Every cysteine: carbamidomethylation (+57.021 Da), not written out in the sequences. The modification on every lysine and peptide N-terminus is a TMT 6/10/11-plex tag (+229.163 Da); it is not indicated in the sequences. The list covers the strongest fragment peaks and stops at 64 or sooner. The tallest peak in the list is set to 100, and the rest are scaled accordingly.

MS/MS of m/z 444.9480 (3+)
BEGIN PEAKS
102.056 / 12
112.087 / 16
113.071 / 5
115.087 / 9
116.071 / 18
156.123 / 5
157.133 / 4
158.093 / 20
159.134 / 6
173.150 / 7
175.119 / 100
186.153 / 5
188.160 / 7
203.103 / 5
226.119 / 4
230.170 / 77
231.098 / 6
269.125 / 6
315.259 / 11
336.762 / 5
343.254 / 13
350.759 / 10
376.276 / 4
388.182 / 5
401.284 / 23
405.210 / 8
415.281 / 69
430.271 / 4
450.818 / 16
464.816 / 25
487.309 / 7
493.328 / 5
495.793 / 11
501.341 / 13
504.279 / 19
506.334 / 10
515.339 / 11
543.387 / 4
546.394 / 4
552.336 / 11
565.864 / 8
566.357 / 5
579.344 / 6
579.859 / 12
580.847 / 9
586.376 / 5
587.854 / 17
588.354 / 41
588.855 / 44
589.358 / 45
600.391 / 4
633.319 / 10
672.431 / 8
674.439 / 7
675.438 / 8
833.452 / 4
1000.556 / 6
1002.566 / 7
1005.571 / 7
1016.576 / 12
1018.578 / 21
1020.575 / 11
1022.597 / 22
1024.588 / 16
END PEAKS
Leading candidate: IKEVTER (confidence 99%)
Mods: only the fixed ones
Molecular formula: C53[13C]8H107N13[15N]2O17
Monoisotopic mass: 1331.8178 Da
Mass error: +3.2 ppm
Matched intensity: 47%
Neutral mass: 1331.822 Da
Order taken from the database: none
Fragment ions: 175.12: y1, 405.21: y3, 504.28: y4, 633.32: y5, 495.79: y6++, 343.25: b1, 350.76: b2++, 415.28: b3++, 464.82: b4++, 515.34: b5++, 579.86: b6++, 158.09: y1-NH3, 388.18: y3-NH3, 506.33: b5-H2O++, 315.26: a1, 586.38: int. KEV, 102.06: imm(E), 112.09: imm(R-NH3), 230.17: whole tag

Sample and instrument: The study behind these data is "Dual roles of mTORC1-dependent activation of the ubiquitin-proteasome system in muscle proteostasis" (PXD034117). The biological source of the sample is Mus musculus. Recorded for this sample: material: skeletal muscle. The protease used was trypsin. Instrument | Q Exactive HF.